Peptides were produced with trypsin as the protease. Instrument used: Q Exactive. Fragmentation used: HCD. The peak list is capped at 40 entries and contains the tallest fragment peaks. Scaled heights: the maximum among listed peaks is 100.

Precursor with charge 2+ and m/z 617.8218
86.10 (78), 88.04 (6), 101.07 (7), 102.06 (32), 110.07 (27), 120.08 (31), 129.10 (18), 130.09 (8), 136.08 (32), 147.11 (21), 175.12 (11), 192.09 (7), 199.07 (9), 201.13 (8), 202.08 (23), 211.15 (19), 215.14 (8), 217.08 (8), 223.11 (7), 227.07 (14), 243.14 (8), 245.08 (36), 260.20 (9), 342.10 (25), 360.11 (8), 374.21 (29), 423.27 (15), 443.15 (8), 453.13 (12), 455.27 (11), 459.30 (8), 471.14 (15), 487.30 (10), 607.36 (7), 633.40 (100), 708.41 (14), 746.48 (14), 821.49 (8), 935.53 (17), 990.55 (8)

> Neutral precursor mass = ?
Mass (neutral) 1233.629 Da, computed as (m/z − 1.00728) × 2.

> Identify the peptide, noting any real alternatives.
EDDEIPLYLK
P(correct): 99%

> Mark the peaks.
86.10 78 immonium L/I
88.04 6 immonium D
101.07 7 unassigned
102.06 32 a1+
110.07 27 unassigned
120.08 31 unassigned
129.10 18 y1-H2O+
130.09 8 y1-NH3+
136.08 32 immonium Y
147.11 21 y1+
175.12 11 unassigned
192.09 7 unassigned
199.07 9 unassigned
201.13 8 unassigned
202.08 23 unassigned
211.15 19 int(IP)
215.14 8 int(EI-CO)
217.08 8 a2+
223.11 7 unassigned
227.07 14 b2-H2O+
243.14 8 int(EI)
245.08 36 b2+
260.20 9 y2+
342.10 25 b3-H2O+
360.11 8 b3+
374.21 29 int(PLY)
423.27 15 y3+
443.15 8 unassigned
453.13 12 unassigned
455.27 11 unassigned
459.30 8 unassigned
471.14 15 b4-H2O+
487.30 10 unassigned
607.36 7 unassigned
633.40 100 y5+
708.41 14 unassigned
746.48 14 y6+
821.49 8 unassigned
935.53 17 unassigned
990.55 8 y8+

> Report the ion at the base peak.
The ion y5+ accounts for m/z 633.40: the last 5 residues (PLYLK), charge 1+.

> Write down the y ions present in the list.
y1, y2, y3, y5, y6 and y8.

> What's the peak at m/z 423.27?
It is y3+ at m/z 423.27: the last 3 residues (YLK), charge 1+.

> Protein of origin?
Cytochrome c oxidase subunit 7A2, mitochondrial (COX7A2, P14406), residues 37 to 46.